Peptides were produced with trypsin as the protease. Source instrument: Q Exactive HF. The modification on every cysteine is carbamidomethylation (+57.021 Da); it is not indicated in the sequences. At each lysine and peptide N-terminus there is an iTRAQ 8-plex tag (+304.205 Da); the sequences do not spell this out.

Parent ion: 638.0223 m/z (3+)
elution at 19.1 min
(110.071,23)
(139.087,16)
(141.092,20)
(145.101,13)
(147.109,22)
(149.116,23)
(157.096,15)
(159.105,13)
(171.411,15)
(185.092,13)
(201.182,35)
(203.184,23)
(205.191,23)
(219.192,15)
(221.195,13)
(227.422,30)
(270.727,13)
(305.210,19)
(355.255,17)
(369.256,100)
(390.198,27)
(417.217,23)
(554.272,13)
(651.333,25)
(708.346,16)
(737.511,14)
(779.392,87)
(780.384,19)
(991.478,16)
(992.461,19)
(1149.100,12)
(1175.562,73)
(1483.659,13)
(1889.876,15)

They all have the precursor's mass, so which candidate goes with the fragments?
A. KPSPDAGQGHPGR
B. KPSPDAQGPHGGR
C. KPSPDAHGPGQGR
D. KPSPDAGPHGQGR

D fits best. A count of matched b and y ions gives 8 for A, 7 for B, 8 for C and 10 for D.

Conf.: very strong, 99%
Identified fragments: y4 (417.22) | y5 (554.27) | y6 (651.33) | y7 (708.35) | y8 (779.39) | y8²⁺ (390.20) | y10 (991.48) | y12 (1175.56) | b1 (737.51) | b1²⁺ (369.26) | int. PS-CO (157.10) | int. PS (185.09) | imm(H) (110.07) | cleaved tag (305.21)